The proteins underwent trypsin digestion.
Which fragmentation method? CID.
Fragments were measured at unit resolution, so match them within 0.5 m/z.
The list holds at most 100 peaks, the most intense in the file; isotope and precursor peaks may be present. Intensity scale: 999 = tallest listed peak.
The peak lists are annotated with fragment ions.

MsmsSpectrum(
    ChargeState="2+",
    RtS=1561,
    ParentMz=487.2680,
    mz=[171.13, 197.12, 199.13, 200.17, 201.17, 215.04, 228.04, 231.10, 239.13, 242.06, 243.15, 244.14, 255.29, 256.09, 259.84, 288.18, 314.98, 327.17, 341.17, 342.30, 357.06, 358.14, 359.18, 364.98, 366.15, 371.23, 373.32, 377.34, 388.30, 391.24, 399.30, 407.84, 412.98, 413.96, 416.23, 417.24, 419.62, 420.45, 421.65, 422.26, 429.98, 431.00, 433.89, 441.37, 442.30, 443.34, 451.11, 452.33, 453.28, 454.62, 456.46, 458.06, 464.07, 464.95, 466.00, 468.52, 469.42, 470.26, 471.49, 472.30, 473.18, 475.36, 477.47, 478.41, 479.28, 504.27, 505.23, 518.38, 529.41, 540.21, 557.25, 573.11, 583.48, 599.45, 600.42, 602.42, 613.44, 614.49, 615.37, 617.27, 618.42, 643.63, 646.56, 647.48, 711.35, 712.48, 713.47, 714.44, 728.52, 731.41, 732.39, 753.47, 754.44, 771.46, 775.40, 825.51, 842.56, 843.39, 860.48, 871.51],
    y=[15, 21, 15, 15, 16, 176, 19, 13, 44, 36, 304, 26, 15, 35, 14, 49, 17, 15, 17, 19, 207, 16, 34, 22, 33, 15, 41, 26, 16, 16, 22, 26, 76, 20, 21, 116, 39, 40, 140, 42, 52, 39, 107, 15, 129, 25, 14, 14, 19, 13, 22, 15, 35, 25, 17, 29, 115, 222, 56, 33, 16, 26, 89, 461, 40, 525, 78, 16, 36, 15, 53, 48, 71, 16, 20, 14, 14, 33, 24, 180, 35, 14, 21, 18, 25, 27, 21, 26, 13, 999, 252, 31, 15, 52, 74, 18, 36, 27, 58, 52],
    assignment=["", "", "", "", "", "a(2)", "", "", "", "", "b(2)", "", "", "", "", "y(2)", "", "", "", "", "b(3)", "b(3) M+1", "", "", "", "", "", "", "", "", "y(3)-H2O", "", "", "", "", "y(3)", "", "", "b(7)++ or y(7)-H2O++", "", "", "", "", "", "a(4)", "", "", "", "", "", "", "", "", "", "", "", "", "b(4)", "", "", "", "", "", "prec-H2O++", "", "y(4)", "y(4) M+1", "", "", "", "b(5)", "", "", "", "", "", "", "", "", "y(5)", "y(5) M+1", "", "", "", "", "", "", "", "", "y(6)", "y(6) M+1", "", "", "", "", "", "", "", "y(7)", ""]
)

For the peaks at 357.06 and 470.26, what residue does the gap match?
Gap: 113.20 | Match: leucine or isoleucine (L/I) | Residue mass: 113.08

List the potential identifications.
LENLSERL (prob. 0.99)

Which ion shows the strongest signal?
m/z 731.41 corresponds to y(6), i.e. the last 6 residues (NLSERL), charge 1+.

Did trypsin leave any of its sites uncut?
Yes, 1; the enzyme did not cut after R7.

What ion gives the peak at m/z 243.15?
That peak, m/z 243.15, is b(2): the first 2 residues (LE), charge 1+.

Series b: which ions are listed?
b2, b3, b4 and b5.